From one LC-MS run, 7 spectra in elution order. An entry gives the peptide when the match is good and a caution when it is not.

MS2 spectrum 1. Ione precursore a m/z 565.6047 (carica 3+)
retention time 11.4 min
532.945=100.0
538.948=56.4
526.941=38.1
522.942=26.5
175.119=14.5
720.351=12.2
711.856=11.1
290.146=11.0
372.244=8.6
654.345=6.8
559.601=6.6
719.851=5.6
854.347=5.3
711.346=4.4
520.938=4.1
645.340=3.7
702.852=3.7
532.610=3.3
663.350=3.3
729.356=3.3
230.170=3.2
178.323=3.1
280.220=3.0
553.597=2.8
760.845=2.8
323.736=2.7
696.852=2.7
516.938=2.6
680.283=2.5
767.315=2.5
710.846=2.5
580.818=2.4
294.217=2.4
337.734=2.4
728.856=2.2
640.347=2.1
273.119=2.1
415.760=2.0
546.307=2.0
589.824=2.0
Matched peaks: 175.119 is y1 | 290.146 is y2 | 680.283 is y6 | 767.315 is y7 | 854.347 is y8 | 294.217 is b1 2+ | 337.734 is b2 2+ | 760.845 is b10 2+ | 273.119 is y2-NH3 | 372.244 is b3-H3PO4 2+ | 415.760 is b4-H3PO4 2+ | 546.307 is b7-H3PO4 2+ | 589.824 is b8-H3PO4 2+ | 654.345 is b9-H3PO4 2+ | 711.856 is b10-H3PO4 2+ | 532.945 is precursor-H3PO4 3+ | 559.601 is precursor-H2O 3+ | 230.170 is cleaved tag
Best hit: (tmt)-K(tmt)SS(ph)SSSSSEDR (high); (tmt)-K(tmt)S(ph)SSSSSSEDR (very low)

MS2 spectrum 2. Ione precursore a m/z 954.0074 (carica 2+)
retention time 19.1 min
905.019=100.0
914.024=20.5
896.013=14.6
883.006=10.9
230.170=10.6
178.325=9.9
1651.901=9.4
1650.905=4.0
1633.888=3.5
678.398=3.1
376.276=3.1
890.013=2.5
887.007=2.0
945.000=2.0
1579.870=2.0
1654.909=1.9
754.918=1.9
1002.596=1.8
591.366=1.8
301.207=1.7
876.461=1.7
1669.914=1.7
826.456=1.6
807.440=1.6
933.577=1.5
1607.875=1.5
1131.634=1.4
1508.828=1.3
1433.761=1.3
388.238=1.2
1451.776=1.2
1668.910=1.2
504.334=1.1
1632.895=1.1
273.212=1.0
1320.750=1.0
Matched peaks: 376.276 is y1 | 504.334 is y2 | 591.366 is y3 | 678.398 is y4 | 807.440 is y5 | 301.207 is b1 | 388.238 is b2 | 933.577 is b5 | 876.461 is y6-H3PO4 | 1320.750 is y8-H3PO4 | 1508.828 is y10-H3PO4 | 754.918 is y10-H3PO4 2+ | 1002.596 is b6-H3PO4 | 1131.634 is b7-H3PO4 | 1433.761 is b10-H3PO4 | 273.212 is a1 | 905.019 is precursor-H3PO4 2+ | 945.000 is precursor-H2O 2+ | 230.170 is cleaved tag
Best hit: (tmt)-ASTSK(tmt)S(ph)ESSQK(tmt) (very high)

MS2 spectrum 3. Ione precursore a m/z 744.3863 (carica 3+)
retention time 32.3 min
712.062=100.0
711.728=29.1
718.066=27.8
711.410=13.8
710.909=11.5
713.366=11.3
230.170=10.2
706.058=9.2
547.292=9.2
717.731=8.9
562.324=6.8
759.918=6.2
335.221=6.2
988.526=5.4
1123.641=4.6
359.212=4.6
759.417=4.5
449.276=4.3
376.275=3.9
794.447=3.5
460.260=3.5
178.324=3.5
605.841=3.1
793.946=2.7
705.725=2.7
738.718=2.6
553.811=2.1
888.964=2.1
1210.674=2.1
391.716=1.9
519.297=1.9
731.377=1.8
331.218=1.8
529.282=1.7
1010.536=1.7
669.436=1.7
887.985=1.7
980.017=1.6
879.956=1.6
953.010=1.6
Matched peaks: 376.275 is y1 | 669.436 is y3 | 335.221 is y3 2+ | 449.276 is y5 2+ | 1123.641 is y7 | 562.324 is y7 2+ | 1210.674 is y8 | 605.841 is y8 2+ | 710.909 is y10 2+ | 359.212 is b1 | 460.260 is b2 | 547.292 is b3 | 553.811 is y7-NH3 2+ | 793.946 is y12-H3PO4 2+ | 887.985 is y14-H3PO4 2+ | 529.282 is b3-H2O | 713.366 is b5-H3PO4 | 1010.536 is b8-H3PO4 | 331.218 is a1 | 519.297 is a3 | 711.728 is precursor-H3PO4 3+ | 738.718 is precursor-NH3 3+ | 230.170 is cleaved tag | 711.410 is y10 2+ M+1 | 794.447 is y12-H3PO4 2+ M+1
Best hit: (tmt)-ETSPS(ph)PLSPEVEHRK(tmt) (very high)

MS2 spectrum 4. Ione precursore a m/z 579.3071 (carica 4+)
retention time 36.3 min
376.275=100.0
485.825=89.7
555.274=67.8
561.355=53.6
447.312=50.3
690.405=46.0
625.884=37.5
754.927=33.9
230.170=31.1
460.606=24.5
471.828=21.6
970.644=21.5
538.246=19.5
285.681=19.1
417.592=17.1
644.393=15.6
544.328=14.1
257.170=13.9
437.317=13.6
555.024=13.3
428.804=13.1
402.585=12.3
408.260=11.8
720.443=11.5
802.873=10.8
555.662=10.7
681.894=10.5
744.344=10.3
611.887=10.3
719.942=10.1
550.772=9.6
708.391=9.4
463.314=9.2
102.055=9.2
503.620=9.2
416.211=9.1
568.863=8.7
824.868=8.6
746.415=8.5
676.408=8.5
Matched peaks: 376.275 is y1 | 447.312 is y2 | 561.355 is y3 | 708.391 is y4 | 428.804 is b4 2+ | 970.644 is b5 | 485.825 is b5 2+ | 544.328 is y3-NH3 | 644.393 is y4-CH4SO | 568.863 is b7-H3PO4 2+ | 625.884 is b8-H3PO4 2+ | 690.405 is b9-H3PO4 2+ | 754.927 is b10-H3PO4 2+ | 102.055 is immonium E | 230.170 is cleaved tag
Best hit: (tmt)-K(tmt)VLGNPS(ph)NEEM(ox)NAK(tmt) (very high)

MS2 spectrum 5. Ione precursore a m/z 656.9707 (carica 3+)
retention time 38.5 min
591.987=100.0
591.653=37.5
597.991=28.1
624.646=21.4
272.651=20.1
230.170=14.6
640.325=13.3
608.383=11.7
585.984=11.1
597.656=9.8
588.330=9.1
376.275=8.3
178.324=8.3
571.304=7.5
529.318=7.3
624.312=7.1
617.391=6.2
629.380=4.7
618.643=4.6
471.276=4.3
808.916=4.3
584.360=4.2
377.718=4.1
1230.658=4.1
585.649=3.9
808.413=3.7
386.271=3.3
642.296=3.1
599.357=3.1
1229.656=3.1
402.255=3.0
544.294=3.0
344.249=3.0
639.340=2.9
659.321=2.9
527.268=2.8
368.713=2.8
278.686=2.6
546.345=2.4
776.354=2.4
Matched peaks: 402.255 is b2 | 544.294 is y5-H3PO4 | 272.651 is y5-H3PO4 2+ | 659.321 is y6-H3PO4 | 471.276 is b3-H3PO4 | 584.360 is b4-H3PO4 | 1229.656 is b11-H3PO4 | 624.312 is precursor-H3PO4 3+ | 230.170 is cleaved tag | 1230.658 is b11-H3PO4 M+1
Best hit: (tmt)-TAS(ph)LTSAASIDGS(ph)RSR (low); (tmt)-TAS(ph)LTSAASIDGSRS(ph)R (very low)

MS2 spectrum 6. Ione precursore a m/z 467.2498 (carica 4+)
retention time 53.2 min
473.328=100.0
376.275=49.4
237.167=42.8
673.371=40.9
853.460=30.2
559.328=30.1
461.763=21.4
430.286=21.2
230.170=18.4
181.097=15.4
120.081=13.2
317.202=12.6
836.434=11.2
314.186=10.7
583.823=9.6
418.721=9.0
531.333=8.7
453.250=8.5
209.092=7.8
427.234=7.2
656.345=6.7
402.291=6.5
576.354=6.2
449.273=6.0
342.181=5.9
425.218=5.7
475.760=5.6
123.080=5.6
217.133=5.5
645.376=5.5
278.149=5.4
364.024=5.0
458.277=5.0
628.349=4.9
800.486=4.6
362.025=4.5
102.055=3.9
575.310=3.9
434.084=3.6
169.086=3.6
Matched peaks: 376.275 is y1 | 473.328 is y2 | 237.167 is y2 2+ | 458.277 is y6 2+ | 317.202 is b1 | 430.286 is b2 | 559.328 is b3 | 673.371 is b4 | 800.486 is y5-H2O | 449.273 is y6-H2O 2+ | 656.345 is b4-NH3 | 853.460 is b6-H3PO4 | 402.291 is a2 | 531.333 is a3 | 645.376 is a4 | 342.181 is internal-PPF | 102.055 is immonium E | 120.081 is immonium F | 230.170 is cleaved tag
Best hit: (tmt)-SLENPT(ph)PPFTPK(tmt) (high); (tmt)-SLENPTPPFT(ph)PK(tmt) (very low)

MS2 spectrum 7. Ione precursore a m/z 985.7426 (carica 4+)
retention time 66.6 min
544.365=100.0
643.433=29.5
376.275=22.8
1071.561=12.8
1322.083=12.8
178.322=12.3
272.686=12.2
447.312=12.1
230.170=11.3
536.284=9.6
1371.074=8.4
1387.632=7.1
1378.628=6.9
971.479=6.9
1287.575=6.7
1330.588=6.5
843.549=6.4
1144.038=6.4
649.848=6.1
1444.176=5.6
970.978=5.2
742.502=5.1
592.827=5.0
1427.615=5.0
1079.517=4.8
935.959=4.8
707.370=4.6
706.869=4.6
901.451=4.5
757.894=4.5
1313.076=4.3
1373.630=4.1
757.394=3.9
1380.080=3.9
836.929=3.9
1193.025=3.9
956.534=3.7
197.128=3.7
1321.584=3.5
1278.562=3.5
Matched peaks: 376.275 is y1 | 447.312 is y2 | 544.365 is y3 | 272.686 is y3 2+ | 643.433 is y4 | 742.502 is y5 | 843.549 is y6 | 956.534 is b6 | 1071.561 is b7 | 536.284 is b7 2+ | 592.827 is b8 2+ | 649.848 is b9 2+ | 706.869 is b10 2+ | 757.394 is b11 2+ | 970.978 is b16-H3PO4 2+ | 1330.588 is b23-H3PO4 2+ | 1371.074 is b23-NH3 2+ | 1427.615 is b24-NH3 2+ | 197.128 is internal-VP | 230.170 is cleaved tag | 707.370 is b10 2+ M+1 | 757.894 is b11 2+ M+1 | 971.479 is b16-H3PO4 2+ M+1
Best hit: (tmt)-RAEQIEDINNTGTES(ph)ASEEGDDSLLITVVPAK(tmt) (low); (tmt)-RAEQIEDINNTGT(ph)ESASEEGDDSLLITVVPAK(tmt) (very low); (tmt)-RAEQIEDINNTGTESAS(ph)EEGDDSLLITVVPAK(tmt) (very low); (tmt)-RAEQIEDINNTGTESASEEGDDS(ph)LLITVVPAK(tmt) (very low)

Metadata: Species: Mus musculus. Sample conditions: strain: C57BL/6J; material: quadriceps muscle; extract: TiO2 phosphopeptide enrichment (acetyl-lysine flow-through); sex: female; mixed groups: young, aged, aged + Corylin, pooled reference. The enzyme used for digestion was trypsin. The spectra were recorded on Orbitrap Fusion Lumos.